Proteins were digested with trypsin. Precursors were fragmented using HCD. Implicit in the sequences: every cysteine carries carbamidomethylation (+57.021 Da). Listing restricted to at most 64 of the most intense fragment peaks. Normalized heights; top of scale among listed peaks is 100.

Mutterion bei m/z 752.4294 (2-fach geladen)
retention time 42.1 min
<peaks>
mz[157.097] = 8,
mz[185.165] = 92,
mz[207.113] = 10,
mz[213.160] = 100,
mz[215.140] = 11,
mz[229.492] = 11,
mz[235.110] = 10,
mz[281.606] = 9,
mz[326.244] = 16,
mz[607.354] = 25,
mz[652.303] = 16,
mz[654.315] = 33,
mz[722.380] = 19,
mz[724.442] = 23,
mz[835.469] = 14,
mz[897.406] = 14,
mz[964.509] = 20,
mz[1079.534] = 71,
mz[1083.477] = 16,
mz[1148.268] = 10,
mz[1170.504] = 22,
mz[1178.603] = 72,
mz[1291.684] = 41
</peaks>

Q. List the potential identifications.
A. IVIVDELDFIATR
Confidence in the match: high

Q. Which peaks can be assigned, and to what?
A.
185.165  a2
213.160  b2
326.244  b3
607.354  y5
722.380  y6
835.469  y7
964.509  y8
1079.534  y9
1178.603  y10
1291.684  y11

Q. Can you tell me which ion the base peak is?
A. m/z 213.160 is identified as b2, representing the first 2 residues (IV), charge 1+.